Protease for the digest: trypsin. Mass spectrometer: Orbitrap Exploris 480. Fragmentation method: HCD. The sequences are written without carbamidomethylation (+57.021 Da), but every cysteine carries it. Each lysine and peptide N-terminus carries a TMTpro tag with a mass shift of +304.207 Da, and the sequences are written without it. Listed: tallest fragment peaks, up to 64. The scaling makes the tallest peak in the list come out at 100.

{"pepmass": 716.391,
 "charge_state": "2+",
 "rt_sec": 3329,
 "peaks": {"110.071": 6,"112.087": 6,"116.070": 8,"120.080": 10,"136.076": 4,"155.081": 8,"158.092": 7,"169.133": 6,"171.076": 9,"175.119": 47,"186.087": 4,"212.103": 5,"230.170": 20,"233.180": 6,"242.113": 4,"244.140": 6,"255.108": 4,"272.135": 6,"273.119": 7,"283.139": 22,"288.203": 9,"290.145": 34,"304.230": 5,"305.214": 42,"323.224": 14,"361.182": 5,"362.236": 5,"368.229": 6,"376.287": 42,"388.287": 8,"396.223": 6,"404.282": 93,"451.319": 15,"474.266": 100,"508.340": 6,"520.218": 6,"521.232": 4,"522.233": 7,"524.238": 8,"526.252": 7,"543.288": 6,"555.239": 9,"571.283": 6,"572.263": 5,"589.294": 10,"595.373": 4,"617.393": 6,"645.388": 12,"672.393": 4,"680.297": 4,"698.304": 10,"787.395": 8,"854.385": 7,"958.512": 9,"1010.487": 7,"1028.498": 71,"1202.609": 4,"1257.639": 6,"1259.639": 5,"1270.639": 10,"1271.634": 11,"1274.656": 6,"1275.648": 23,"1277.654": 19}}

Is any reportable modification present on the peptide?
Yes, the peptide bears deamidation on N7 and deamidation on N10.

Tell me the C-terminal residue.
That is arginine (R).

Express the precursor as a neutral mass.
With 1.00728 as the proton mass, (m/z − 1.00728) × 2 = 1430.767 Da.

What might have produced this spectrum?
VPGSPTN[Deamidated]LAN[Deamidated]R (99%)

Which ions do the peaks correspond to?
y4+ 474.27
b1+ 404.28
y10+ 1028.50
y1+ 175.12
tag ion 305.21
a1+ 376.29
y2+ 290.15
b4+ 645.39
y5+ 589.29
b7+ 958.51
internal PGSPTN[Deamidated] 555.24
internal PG 155.08
y7+ 787.40
y10-H2O+ 1010.49
y1-NH3+ 158.09
y2-NH3+ 273.12
a4+ 617.39
y2-H2O+ 272.14
immonium R-NH3 112.09
y3+ 361.18
y5-NH3+ 572.26
internal PGS 242.11

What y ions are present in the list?
y1, y2, y3, y4, y5, y7 and y10.